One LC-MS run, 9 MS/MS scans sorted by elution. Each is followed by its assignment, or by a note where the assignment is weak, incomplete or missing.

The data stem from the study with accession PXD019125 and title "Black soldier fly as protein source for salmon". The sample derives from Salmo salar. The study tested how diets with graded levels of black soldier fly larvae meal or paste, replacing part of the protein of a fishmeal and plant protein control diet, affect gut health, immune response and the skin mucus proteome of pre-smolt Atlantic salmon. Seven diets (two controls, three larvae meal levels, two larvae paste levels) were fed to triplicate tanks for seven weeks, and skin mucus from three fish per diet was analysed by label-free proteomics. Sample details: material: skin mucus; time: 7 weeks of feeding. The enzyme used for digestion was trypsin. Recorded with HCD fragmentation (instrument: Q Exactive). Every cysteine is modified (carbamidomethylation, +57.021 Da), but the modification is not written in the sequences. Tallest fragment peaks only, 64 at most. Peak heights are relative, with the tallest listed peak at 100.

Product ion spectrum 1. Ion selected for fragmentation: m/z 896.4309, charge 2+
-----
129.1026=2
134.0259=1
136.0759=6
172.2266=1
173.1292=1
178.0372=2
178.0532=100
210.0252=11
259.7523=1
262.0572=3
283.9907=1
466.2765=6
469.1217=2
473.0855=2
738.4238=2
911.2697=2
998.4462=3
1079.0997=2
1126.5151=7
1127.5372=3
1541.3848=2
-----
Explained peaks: y_10 = 1126.5151, imm. Y = 136.0759, y_3 = 466.2765, y_9 = 998.4462, y_1-H2O = 129.1026, a_2 = 173.1292
Possible sequences:
* SLYSTIQGDTSGDYRK picked at isotope +1 (low, 60%)
* none of these (low, 40%)

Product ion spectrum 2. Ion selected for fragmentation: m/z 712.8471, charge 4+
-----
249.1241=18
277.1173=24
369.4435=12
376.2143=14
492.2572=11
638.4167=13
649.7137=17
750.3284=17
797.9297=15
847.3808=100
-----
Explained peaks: y_9 = 847.3808, b_2 = 277.1173, a_2 = 249.1241, y_8 = 750.3284, y_4 = 376.2143
Possible sequences:
* FELGKLMELHGEGGGSSAAKPSGDDTGAK picked at isotope +2 (low, 60%)
* none of these (low, 40%)

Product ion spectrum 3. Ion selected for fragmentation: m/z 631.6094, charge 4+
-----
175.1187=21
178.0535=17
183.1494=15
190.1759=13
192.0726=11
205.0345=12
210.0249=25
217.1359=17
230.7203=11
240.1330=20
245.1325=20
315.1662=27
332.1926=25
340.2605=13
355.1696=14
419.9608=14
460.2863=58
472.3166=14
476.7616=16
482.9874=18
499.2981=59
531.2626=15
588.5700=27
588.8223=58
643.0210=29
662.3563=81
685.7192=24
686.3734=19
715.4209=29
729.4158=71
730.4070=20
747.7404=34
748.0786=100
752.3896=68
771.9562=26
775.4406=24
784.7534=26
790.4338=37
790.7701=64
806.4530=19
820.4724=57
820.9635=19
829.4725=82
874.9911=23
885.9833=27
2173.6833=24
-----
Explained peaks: b_14++ = 829.4725, b_5 = 662.3563, b_12++ = 729.4158, y_6 = 752.3896, b_4 = 499.2981, y_4 = 460.2863, b_14-H2O++ = 820.4724, y_3-NH3 = 315.1662, y_3 = 332.1926, b_6 = 775.4406, b_14-NH3++ = 820.9635, y_8++ = 476.7616
Possible sequences:
* RIQTYLQSTRPIISLYEKQGK picked at isotope +1 (fairly high, 90%)
Modified residues: none; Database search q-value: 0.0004; Source protein: UMP-CMP kinase (cmpk, A0A1S3LWA8); Location: 174-194

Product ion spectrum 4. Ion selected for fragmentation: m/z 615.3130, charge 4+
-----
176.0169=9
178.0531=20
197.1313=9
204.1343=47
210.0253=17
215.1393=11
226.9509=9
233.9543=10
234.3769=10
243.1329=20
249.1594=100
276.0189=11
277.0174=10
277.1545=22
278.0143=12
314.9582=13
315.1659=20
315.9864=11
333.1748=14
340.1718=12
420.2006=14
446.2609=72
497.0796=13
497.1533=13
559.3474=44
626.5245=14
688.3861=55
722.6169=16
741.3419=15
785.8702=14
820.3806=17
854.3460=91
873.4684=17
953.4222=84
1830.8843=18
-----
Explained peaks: y_4 = 446.2609, y_6 = 688.3861, y_2 = 204.1343, y_5 = 559.3474, y_3-H2O = 315.1659, b_17-NH3++ = 820.3806, b_15-NH3++ = 741.3419, y_3 = 333.1748
Possible sequences:
* WGTEDKVSHVSTGGGASLELLEGK picked at isotope +1 (low, 60%)
* none of these (low, 40%)

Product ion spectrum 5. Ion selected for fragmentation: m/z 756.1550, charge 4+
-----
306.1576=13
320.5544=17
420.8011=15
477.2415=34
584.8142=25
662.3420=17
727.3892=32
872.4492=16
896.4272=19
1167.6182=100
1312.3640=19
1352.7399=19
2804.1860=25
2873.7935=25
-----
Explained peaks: y_11 = 1167.6182, y_5 = 477.2415, y_7 = 727.3892, y_13 = 1352.7399, internal-PAH = 306.1576
Possible sequences:
* VTQGQEPAHLMSLFKGKPMVIHLGGTSR picked at isotope +2 (low, 60%)
* none of these (low, 40%)

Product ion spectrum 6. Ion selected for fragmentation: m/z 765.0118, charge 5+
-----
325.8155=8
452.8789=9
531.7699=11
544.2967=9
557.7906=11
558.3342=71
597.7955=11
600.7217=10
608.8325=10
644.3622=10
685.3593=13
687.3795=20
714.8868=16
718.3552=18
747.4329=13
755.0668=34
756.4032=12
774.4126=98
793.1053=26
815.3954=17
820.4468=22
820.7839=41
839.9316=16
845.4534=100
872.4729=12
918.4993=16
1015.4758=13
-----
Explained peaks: y_8 = 845.4534, y_7 = 774.4126, y_5 = 558.3342, b_22+++ = 755.0668, y_6 = 687.3795, b_6 = 685.3593, y_7-H2O = 756.4032, b_10++ = 557.7906
Possible sequences:
* VVRQSDSDKVTVIGAGVTLHEALTAADQLASEGVNIR picked at isotope +1 (low, 60%)
* none of these (low, 40%)

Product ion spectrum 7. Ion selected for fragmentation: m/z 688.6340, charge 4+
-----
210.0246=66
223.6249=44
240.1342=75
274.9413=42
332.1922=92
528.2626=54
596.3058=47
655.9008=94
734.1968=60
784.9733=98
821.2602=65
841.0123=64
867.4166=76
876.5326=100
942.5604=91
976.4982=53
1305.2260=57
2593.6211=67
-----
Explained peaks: y_17++ = 876.5326, y_13++ = 655.9008, y_4 = 332.1922, b_7 = 867.4166, b_2-H2O = 240.1342, y_16++ = 841.0123
Possible sequences:
* KELDYFAMALEKPARPFLAILGGAK picked at isotope +2 (low, 60%)
* none of these (low, 40%)

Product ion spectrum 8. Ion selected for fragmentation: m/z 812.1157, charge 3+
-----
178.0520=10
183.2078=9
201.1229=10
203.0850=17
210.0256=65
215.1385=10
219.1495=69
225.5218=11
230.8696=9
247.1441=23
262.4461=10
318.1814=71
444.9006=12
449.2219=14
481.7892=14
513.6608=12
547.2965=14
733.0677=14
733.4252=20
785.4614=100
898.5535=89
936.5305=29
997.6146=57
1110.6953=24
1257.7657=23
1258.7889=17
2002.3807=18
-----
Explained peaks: y_7 = 785.4614, y_8 = 898.5535, b_3 = 318.1814, a_2 = 219.1495, y_9 = 997.6146, y_19++ = 936.5305, y_10 = 1110.6953, y_11 = 1257.7657, b_2 = 247.1441, internal-AM = 203.0850, b_4 = 449.2219
Possible sequences:
* FVAMIVDASGGGAFLVLPLNKTGR picked at isotope +1 (fairly high, 90%)
Modified residues: none; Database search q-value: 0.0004; Source protein: Coronin (COR1A, C0H959); Location: 46-69

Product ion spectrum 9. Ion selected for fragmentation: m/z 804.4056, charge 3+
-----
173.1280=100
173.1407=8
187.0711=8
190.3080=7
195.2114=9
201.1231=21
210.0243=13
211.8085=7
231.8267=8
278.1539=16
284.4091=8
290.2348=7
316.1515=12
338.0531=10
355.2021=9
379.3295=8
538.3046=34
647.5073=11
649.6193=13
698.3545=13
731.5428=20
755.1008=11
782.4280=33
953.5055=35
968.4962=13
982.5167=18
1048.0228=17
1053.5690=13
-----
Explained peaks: a_2 = 173.1280, y_4 = 538.3046, y_6 = 782.4280, b_2 = 201.1231, y_19++ = 1048.0228, y_2 = 278.1539, y_8 = 968.4962, b_6 = 698.3545, b_3 = 316.1515, internal-GE = 187.0711
Possible sequences:
* SLDPERIIGATDSSGELMFLMK picked at isotope +1 (fairly high, 90%)
Modified residues: none; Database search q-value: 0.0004